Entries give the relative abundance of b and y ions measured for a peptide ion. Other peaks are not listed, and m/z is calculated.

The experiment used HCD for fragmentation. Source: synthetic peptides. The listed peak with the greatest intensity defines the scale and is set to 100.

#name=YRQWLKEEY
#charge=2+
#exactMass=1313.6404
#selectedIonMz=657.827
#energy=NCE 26
#Product m/z	intensity	assignment
182.081	19	y1
311.124	6	y2
320.172	7	b2
438.248	2	b6^2+
440.166	7	y3
448.230	5	b3
502.769	46	b7^2+
567.291	100	b8^2+
568.261	21	y4
576.296	29	y8^2+
634.310	12	b4
681.345	7	y5
747.394	61	b5
867.425	2	y6
875.489	53	b6
995.483	2	y7
1004.531	25	b7
1133.574	2	b8
//

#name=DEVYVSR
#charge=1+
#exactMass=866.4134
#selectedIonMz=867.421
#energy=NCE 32
#Product m/z	intensity	assignment
175.119	40	y1
245.077	44	b2
262.151	16	y2
344.145	100	b3
361.219	7	y3
507.209	32	b4
524.283	7	y4
606.277	7	b5
623.351	49	y5
752.394	83	y6
//

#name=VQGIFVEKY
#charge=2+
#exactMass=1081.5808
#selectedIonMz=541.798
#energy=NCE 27
#Product m/z	intensity	assignment
182.081	14	y1
228.134	98	b2
285.156	36	b3
310.176	38	y2
343.181	2	y5^2+
398.240	9	b4
439.219	26	y3
451.261	1	b8^2+
492.263	18	y8^2+
538.287	17	y4
545.308	4	b5
644.377	2	b6
685.356	36	y5
773.419	3	b7
798.440	6	y6
855.461	100	y7
901.514	1	b8
983.520	12	y8
//

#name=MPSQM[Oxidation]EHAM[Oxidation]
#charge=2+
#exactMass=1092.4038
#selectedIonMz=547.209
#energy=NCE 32
#Product m/z	intensity	assignment
166.053	16	y1
229.101	10	b2
237.090	16	y2
316.133	6	b3
374.149	12	y3
389.647	2	y6^2+
429.168	7	b7^2+
433.163	2	y7^2+
444.191	2	b4
464.686	5	b8^2+
481.689	100	y8^2+
503.192	6	y4
650.227	14	y5
720.269	2	b6
778.286	11	y6
857.328	4	b7
865.318	42	y7
962.371	26	y8
//

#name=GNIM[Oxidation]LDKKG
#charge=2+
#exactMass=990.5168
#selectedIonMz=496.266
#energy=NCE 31
#Product m/z	intensity	assignment
172.072	100	b2
204.134	46	y2
285.156	43	b3
332.229	81	y3
354.191	9	y6^2+
410.733	79	y7^2+
432.191	27	b4
447.256	29	y4
458.750	8	b8^2+
467.755	23	y8^2+
545.275	10	b5
560.340	47	y5
660.302	11	b6
707.376	80	y6
788.397	4	b7
820.460	25	y7
//

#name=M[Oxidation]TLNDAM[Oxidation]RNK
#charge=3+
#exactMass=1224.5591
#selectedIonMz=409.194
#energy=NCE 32
#Product m/z	intensity	assignment
147.113	11	y1
249.090	11	b2
261.156	3	y2
282.650	3	y4^2+
318.168	34	y5^2+
362.174	2	b3
375.682	31	y6^2+
417.257	10	y3
432.703	100	y7^2+
489.245	63	y8^2+
539.769	8	y9^2+
564.292	11	y4
635.329	18	y5
750.356	22	y6
864.399	17	y7
//

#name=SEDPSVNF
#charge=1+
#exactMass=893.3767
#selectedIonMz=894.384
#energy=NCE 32
#Product m/z	intensity	assignment
217.082	30	b2
280.129	25	y2
332.109	100	b3
379.198	11	y3
429.162	18	b4
466.230	6	y4
516.194	29	b5
563.282	67	y5
615.262	67	b6
729.305	15	b7
//